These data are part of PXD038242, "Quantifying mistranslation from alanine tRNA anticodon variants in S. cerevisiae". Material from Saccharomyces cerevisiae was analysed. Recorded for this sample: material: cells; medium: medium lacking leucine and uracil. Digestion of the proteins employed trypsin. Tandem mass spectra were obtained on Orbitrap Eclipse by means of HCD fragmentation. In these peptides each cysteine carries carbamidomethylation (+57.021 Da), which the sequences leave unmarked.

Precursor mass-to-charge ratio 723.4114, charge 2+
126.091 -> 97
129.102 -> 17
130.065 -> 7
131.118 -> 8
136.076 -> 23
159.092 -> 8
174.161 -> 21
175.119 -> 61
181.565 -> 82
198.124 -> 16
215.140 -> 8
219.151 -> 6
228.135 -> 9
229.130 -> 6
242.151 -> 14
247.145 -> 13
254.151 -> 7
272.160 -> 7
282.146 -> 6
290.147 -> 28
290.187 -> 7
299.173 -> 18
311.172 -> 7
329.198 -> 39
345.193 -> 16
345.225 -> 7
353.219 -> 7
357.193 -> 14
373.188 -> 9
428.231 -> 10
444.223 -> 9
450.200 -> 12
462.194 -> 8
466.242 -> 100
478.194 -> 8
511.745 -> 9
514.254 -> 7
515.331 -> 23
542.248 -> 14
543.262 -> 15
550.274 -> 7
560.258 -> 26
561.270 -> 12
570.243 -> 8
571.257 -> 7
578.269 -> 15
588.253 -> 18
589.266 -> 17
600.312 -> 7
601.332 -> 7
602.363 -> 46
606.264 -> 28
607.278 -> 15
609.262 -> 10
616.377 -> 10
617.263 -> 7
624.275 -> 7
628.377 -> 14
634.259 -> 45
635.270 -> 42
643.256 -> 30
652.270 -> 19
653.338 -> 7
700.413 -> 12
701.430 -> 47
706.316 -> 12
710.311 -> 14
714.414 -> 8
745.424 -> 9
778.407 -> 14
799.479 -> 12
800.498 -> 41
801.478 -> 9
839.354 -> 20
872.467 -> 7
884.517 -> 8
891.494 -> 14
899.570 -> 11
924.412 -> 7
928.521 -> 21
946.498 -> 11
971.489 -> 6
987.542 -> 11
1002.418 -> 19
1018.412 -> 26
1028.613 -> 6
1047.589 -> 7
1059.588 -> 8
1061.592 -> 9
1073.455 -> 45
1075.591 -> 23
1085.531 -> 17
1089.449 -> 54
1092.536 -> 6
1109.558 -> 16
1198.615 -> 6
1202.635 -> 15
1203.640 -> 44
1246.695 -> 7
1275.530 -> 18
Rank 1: VTK(ac)FEVNQLK(ac)R 0.40
Observed mass: 1444.808 Da
What each peak is:
  175.119 y1
  345.225 y2
  700.413 y5
  799.479 y6
  928.521 y7
  1075.591 y8
  353.219 b3-H2O
  971.489 b8-NH3
  126.091 imm(K(ac)-NH3)